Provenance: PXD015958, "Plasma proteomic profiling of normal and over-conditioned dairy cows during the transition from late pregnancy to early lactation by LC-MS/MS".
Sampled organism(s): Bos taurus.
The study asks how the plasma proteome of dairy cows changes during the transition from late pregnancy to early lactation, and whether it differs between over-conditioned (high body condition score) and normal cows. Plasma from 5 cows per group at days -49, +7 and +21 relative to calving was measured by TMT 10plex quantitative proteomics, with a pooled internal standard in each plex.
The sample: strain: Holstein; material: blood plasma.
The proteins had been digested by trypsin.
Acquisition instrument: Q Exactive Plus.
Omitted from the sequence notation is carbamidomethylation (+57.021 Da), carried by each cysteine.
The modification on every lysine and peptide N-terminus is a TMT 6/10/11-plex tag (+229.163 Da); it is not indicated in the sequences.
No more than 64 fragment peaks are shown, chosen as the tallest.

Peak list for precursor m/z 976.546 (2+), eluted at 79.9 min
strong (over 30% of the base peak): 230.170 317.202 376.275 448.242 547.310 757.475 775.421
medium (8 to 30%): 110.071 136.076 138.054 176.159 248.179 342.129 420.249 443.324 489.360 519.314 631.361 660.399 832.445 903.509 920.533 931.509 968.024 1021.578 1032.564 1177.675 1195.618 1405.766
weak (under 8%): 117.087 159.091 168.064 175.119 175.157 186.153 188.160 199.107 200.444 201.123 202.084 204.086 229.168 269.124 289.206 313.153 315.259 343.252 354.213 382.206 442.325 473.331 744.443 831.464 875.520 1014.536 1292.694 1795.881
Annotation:
intact tag: 230.170
y(5): 757.475
b(5): 775.421
y(1): 376.275
b(3): 547.310
b(2): 448.242
b(1): 317.202
y(9): 1177.675
b(7): 931.509
b(4): 660.399
a(3): 519.314
b(6): 832.445
Imm-Y: 136.076
y(6)-NH3: 903.509
a(2): 420.249
y(6): 920.533
y(7): 1021.578
b(8): 1032.564
b(9): 1195.618
y(2): 489.360
parent-NH3 2+: 968.024
b(8)-H2O: 1014.536
a(1): 289.206
internal-PGN: 269.124
internal-VT: 201.123
internal-PGNI: 382.206
Ranking:
1. SMVIDGVTYPGNIK (99%)
Theoretical neutral mass: 1951.0854 Da
Explained intensity: 74%
Bonds covered: 11 of 13
Source protein: Inter-alpha-trypsin inhibitor heavy chain H4 (ITIH4, Q3T052)
Protein positions: 84-97
Measured neutral mass: 1951.077 Da
Termini: one end was not made by the enzyme
Stretches of unproven order: P10-N12